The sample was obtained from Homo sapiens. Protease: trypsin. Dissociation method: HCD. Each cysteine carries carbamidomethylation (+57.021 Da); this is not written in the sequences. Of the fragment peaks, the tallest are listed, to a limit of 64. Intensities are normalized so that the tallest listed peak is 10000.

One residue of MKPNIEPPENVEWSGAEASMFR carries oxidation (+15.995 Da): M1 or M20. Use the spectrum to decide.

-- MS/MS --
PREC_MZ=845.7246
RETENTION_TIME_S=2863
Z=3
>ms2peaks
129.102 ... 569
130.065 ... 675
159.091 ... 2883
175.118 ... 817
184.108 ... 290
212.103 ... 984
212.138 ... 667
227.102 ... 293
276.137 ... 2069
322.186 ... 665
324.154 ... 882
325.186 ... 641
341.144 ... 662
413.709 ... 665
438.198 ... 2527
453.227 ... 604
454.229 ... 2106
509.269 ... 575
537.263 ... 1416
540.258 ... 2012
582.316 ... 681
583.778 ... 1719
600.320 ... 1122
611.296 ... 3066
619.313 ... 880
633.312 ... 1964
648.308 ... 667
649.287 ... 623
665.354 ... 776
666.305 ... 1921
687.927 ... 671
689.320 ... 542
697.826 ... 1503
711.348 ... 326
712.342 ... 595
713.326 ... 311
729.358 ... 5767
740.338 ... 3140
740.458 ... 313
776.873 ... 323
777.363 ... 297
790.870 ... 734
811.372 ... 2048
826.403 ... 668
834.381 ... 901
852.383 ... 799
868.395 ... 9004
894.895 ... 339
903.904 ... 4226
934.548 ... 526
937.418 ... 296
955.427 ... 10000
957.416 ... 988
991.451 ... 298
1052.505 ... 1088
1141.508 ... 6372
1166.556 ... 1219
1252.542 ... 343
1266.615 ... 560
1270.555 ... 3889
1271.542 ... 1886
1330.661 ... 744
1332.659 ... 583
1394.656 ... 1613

The peptide is M(ox)KPNIEPPENVEWSGAEASMFR; the site is M1. Ion(s) y8 at 868.395, y9 at 955.427 and y10 at 1141.508: match for M1, no match for M20.

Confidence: 0.99
Fragment annotation:
955.427 y9
868.395 y8
1141.508 y10
729.358 b6
903.904 y16 2+
1270.555 y11
740.338 y6
611.296 y5
159.091 immonium W
438.198 PPEN internal
454.229 PNIE internal
276.137 b2
811.372 y7
540.258 y4
633.312 b11 2+
666.305 PPENVE internal
583.778 b10 2+
1394.656 b12
697.826 b12 2+
537.263 PPENV internal
1166.556 b10
600.320 b5
1052.505 b9
212.103 PN internal
834.381 b14 2+
324.154 EPP internal
175.118 y1
1330.661 b12-CH4SO
790.870 b13 2+
826.403 b7
212.138 b2-CH4SO
413.709 b7 2+
322.186 y2
341.144 PEN internal
325.186 PNI internal
453.227 y3
689.320 b12-NH3 2+
1252.542 y11-H2O
894.895 y16-H2O 2+
711.348 b6-H2O
937.418 y9-H2O
227.102 EP internal
184.108 PN-CO internal